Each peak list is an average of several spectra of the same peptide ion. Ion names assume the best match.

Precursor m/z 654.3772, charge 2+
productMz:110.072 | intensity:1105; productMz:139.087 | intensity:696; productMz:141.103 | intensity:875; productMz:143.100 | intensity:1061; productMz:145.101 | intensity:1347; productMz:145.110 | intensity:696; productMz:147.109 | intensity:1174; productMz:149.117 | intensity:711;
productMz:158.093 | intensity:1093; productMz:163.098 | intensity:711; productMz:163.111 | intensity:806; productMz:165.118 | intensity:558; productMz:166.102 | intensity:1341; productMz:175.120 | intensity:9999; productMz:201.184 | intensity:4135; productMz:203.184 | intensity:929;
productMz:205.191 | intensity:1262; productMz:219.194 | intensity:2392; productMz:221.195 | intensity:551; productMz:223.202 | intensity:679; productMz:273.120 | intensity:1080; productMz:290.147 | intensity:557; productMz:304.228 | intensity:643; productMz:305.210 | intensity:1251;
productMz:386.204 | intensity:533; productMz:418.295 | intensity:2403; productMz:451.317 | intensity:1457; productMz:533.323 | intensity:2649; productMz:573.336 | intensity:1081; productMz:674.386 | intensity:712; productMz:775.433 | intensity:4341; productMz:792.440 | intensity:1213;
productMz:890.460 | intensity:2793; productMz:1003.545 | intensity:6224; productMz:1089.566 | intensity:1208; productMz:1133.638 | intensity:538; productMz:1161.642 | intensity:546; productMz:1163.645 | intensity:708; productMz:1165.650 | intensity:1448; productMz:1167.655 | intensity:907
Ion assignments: 175.120 is y1 +R; 290.147 is y2 +D; 573.336 is y5 +GLI; 674.386 is y6 +T; 775.433 is y7 +T; 890.460 is y8 +D; 418.295 is b1 +[+304.2054]-L; 533.323 is b2 +D; 792.440 is b5 +TTG; 1133.638 is b8 +LID; 158.093 is y1-NH3; 273.120 is y2-NH3; 386.204 is y3-NH3; 305.210 is tag ion
Best hit: [+304.2054]-LDTTGLIDR
How sure: almost certain
PTMs: an iTRAQ 8-plex tag on the N-terminus; Intensity explained: 47%; From protein: 3-oxoacyl-[acyl-carrier-protein] synthase 1 (fabB, P0A953); Protein positions: 54-62; Species: Escherichia coli; Order not fixed by the main ion series: none

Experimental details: The sample was sourced from Escherichia coli. Fragmentation used: HCD.